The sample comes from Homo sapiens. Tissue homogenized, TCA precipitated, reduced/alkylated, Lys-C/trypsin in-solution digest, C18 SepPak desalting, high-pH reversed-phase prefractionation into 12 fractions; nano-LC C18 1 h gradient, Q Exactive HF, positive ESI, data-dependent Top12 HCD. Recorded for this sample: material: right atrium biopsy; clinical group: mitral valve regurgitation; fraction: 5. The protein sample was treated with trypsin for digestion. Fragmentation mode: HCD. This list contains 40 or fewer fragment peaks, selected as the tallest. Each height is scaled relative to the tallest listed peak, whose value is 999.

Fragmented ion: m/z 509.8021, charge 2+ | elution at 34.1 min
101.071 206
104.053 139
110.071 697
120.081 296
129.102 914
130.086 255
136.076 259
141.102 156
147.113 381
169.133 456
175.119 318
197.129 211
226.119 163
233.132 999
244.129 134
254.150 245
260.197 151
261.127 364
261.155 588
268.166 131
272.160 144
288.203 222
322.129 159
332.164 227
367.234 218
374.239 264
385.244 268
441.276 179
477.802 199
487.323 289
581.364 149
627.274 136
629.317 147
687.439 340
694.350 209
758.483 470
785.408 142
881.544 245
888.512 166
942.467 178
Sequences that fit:
1. M[Oxidation]LASILINK (high)
Modifications: oxidation on M1
Calculated mass: 1017.5893 Da
Error: +0.4 ppm
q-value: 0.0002
Protein match: Protein unc-45 homolog B (UNC45B, Q8IWX7)
Protein positions: 353-361
Assignments: 233.132 a2, 129.102 y1-H2O, 261.155 y2, 758.483 y7, 147.113 y1, 261.127 b2, 687.439 y6, 487.323 y4, 385.244 int. LASI, 374.239 y3, 130.086 y1-NH3, 254.150 int. LAS-H2O, 332.164 b3, 197.129 b2-CH4SO, 477.802 parent-CH4SO++, 581.364 b6-CH4SO, 272.160 int. LAS, 104.053 immonium M, 244.129 y2-NH3, 268.166 b3-CH4SO